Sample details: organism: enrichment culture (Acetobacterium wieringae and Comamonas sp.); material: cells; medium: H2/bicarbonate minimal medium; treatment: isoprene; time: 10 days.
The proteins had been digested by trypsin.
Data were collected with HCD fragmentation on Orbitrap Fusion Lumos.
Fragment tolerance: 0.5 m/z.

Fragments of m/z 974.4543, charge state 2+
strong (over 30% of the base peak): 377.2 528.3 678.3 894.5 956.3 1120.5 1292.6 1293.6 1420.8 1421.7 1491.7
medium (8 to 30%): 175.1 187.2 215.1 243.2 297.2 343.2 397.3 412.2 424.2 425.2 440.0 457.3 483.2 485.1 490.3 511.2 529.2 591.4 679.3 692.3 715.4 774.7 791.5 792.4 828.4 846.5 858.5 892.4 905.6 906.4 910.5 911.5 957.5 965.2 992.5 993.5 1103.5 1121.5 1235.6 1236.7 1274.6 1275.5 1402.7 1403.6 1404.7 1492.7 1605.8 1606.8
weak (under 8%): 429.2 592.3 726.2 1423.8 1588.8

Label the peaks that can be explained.
y1 +R 175.1
y3 +SD 377.2
y4 +I 490.3
y5 +T 591.4
y6 +S 678.3
y7 +L 791.5
y8 +N 905.6
y9 +S 992.5
y10 +Q 1120.5
y11 +D 1235.6
y12 +G 1292.6
y13 +Q 1420.8
y14 +A 1491.7
y15 +N 1605.8
b2 +DV 215.1
b3 +Q 343.2
b4 +N 457.3
b5 +A 528.3
b8 +QGD 828.4
b9 +Q 956.3
y10-NH3 1103.5
y12-H2O 1274.6
y13-H2O 1402.7
y13-NH3 1403.6
y15-NH3 1588.8
b5-NH3 511.2
a2 187.2
a4 429.2
b5 isotope 529.2
y5 isotope 592.3
y7 isotope 792.4
y8 isotope 906.4
b9 isotope 957.5
y9 isotope 993.5
y10 isotope 1121.5
y11 isotope 1236.7
y12-H2O isotope 1275.5
y12 isotope 1293.6
y13-NH3 isotope 1404.7
y13 isotope 1421.7
y14 isotope 1492.7
y15 isotope 1606.8

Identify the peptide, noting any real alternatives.
DVQNAQGDQSNLSTISDR
Confidence: 99%
Other contenders: n/a

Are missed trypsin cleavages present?
No site was missed.

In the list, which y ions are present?
y1, y3, y4, y5, y6, y7, y8, y9, y10, y11, y12, y13, y14 and y15.